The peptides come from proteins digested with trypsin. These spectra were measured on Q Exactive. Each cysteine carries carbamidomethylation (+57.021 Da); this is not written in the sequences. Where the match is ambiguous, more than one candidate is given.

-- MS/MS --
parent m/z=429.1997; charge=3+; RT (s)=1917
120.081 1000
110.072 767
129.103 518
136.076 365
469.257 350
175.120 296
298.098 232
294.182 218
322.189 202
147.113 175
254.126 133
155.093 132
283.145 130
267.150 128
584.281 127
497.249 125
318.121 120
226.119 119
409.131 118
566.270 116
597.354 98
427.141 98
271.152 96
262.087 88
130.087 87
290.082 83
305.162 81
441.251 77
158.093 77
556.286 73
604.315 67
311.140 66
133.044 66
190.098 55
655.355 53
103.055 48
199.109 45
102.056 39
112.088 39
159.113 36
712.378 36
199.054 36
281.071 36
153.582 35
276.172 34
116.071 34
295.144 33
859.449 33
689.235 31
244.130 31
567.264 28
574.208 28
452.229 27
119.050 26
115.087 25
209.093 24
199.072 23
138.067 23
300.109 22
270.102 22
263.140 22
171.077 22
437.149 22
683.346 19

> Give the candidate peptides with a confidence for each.
HCEFDKFFR - 99%

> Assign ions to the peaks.
y1+ = 175.120 | y2+ = 322.189 | y3+ = 469.257 | y4+ = 597.354 | y5+ = 712.378 | y6+ = 859.449 | b2+ = 298.098 | b3+ = 427.141 | b4+ = 574.208 | b5+ = 689.235 | y1-NH3+ = 158.093 | y2-NH3+ = 305.162 | y3-NH3+ = 452.229 | b3-H2O+ = 409.131 | a2+ = 270.102 | int DK = 244.130 | int CE-CO = 262.087 | int FF-CO = 267.150 | int KF = 276.172 | int CE = 290.082 | int FF = 295.144 | int CEF = 437.149 | immonium E = 102.056 | immonium H = 110.072 | immonium R-NH3 = 112.088 | immonium F = 120.081 | immonium C(cam) = 133.044
Looks chimeric with: NRPESVYFFK, charge 3, m/z 429.56; its peaks: y1+ = 147.113 | b2+ = 271.152 | y2+ = 294.182 | y3+ = 441.251 | b4+ = 497.249 | b5+ = 584.281 | y4+ = 604.315 | b6+ = 683.346